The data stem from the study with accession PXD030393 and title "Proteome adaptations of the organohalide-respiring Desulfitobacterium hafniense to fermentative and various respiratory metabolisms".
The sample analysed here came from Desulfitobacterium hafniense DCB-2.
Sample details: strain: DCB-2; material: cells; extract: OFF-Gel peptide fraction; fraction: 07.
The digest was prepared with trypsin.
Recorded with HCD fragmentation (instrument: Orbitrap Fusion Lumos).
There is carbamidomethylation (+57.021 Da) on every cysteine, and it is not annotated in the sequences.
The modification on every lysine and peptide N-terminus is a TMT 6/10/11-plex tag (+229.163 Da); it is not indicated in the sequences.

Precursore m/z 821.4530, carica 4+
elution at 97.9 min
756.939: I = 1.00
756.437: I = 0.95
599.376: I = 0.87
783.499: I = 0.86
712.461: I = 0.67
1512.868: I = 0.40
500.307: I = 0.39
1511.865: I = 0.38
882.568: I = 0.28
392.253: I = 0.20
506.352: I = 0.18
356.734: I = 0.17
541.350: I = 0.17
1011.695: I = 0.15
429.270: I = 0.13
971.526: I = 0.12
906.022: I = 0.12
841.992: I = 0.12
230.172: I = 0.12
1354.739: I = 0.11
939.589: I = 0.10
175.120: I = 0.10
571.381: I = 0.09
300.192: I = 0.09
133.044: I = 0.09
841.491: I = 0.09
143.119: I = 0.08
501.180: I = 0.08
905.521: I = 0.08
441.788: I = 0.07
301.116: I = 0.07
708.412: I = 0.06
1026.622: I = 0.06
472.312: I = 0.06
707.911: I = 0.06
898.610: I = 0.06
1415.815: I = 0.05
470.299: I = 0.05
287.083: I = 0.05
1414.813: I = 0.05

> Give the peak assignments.
175.120 → y1
541.350 → y5
898.610 → y6
1011.695 → y7
506.352 → y7++
1414.813 → y11
707.911 → y11++
1511.865 → y12
756.437 → y12++
841.491 → y14++
905.521 → y16++
429.270 → b2
500.307 → b3
599.376 → b4
712.461 → b5
783.499 → b6
882.568 → b7
939.589 → b8
1026.622 → b9
472.312 → a3
571.381 → a4
301.116 → int(DGAG)
501.180 → int(PGACD)
133.044 → immonium C(cam)
230.172 → tag ion
708.412 → y11++ iso1
756.939 → y12++ iso1
841.992 → y14++ iso1
906.022 → y16++ iso1
1415.815 → y11 iso1
1512.868 → y12 iso1

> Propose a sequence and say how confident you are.
AQAVIAVGSCATDGAGIPGACDIKPIGVR
P(correct): 0.99